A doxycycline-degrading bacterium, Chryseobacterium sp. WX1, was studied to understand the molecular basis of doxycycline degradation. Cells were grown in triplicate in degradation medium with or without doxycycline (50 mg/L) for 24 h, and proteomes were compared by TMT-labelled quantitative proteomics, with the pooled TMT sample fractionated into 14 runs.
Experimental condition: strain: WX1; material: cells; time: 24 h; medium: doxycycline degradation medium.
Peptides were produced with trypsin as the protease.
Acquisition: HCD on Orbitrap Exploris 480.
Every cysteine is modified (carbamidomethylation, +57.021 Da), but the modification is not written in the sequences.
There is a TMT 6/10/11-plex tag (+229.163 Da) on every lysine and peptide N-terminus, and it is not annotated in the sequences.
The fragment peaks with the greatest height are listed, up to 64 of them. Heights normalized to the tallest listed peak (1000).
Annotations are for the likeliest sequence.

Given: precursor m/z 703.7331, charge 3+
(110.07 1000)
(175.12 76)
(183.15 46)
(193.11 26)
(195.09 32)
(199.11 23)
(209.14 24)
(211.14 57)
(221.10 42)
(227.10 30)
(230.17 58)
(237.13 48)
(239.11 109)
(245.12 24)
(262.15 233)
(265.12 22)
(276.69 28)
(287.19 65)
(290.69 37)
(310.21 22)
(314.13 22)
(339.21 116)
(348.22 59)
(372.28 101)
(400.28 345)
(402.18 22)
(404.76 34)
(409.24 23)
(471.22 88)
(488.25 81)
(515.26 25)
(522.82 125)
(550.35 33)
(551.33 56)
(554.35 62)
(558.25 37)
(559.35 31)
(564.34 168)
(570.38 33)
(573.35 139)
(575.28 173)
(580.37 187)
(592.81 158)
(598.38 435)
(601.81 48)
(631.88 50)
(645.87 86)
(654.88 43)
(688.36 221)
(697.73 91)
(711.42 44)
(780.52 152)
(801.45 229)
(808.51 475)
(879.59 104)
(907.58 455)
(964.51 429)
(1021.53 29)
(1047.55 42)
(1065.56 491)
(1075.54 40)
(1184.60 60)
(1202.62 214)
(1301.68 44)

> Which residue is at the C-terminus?
Arginine (R).

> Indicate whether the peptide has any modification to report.
No, none to report.

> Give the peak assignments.
175.12 = y1; 262.15 = y2; 488.25 = y4; 575.28 = y5; 688.36 = y6; 801.45 = y7; 964.51 = y8; 1065.56 = y9; 1202.62 = y10; 601.81 = y10(2+); 1301.68 = y11; 287.19 = b1; 400.28 = b2; 598.38 = b4; 808.51 = b6; 907.58 = b7; 522.82 = b8(2+); 573.35 = b9(2+); 654.88 = b10(2+); 711.42 = b11(2+); 245.12 = y2-NH3; 471.22 = y4-NH3; 558.25 = y5-NH3; 1047.55 = y9-H2O; 1184.60 = y10-H2O; 592.81 = y10-H2O(2+); 580.37 = b4-H2O; 564.34 = b9-H2O(2+); 645.87 = b10-H2O(2+); 372.28 = a2; 570.38 = a4; 780.52 = a6; 879.59 = a7; 697.73 = p-H2O(3+); 183.15 = int(IP-CO); 199.11 = int(PT); 209.14 = int(VH-CO); 211.14 = int(IP); 221.10 = int(HT-H2O); 227.10 = int(PE); 237.13 = int(VH); 239.11 = int(HT); 265.12 = int(TY); 310.21 = int(PLV); 314.13 = int(SPE); 402.18 = int(HTY); 409.24 = int(IPTP); 515.26 = int(HTYL); 110.07 = imm H; 230.17 = intact tag

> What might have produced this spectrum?
GIPTPLVHTYLISPESR
Posterior probability: 99%

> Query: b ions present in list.
b1, b2, b4, b6, b7, b8, b9, b10 and b11.

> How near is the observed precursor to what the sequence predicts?
We calculate m/z 703.7350, so the error is -2.8 ppm.